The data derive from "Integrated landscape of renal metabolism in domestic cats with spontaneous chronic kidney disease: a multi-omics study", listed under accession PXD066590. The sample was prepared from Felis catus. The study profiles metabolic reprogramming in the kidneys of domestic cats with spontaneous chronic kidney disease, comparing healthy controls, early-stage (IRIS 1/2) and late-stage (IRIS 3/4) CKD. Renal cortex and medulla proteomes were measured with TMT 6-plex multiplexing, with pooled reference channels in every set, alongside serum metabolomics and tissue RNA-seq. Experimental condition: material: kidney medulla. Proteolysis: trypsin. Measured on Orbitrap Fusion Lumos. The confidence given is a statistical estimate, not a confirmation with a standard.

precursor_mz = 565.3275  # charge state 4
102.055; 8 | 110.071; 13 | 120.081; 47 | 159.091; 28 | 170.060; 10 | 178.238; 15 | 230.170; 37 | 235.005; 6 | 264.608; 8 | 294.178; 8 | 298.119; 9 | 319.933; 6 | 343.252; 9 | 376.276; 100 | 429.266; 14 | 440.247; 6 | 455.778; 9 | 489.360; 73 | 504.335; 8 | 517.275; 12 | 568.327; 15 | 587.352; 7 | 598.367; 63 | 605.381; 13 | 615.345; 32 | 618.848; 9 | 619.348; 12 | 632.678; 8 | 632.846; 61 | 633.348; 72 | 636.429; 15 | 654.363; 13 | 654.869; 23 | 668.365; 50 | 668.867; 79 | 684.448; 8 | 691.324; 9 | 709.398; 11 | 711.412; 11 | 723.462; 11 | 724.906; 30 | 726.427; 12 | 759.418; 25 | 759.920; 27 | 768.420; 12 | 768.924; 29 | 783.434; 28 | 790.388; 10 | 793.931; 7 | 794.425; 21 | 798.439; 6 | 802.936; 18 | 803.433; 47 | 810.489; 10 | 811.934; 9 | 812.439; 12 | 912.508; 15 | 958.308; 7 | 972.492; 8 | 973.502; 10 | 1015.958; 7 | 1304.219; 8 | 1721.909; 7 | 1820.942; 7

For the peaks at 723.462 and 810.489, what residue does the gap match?
Gap 87.027: serine (S), residue mass 87.032.

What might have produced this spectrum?
  [TMT6plex]-IQARPNPEEALSSFLK[TMT6plex] | very strong

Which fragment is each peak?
{"102.055": "imm. E", "120.081": "imm. F", "230.170": "whole tag", "343.252": "b1", "376.276": "y1", "489.360": "y2", "568.327": "b8^2", "632.846": "b9^2", "633.348": "b9^2 M+1", "636.429": "y3", "668.365": "b10^2", "668.867": "b10^2 M+1", "723.462": "y4", "724.906": "b11^2", "759.418": "b12-18^2", "759.920": "b12-18^2 M+1", "768.420": "b12^2", "802.936": "b13-18^2", "803.433": "b13-17^2", "810.489": "y5", "811.934": "b13^2", "812.439": "b13^2 M+1"}

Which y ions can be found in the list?
y1, y2, y3, y4 and y5.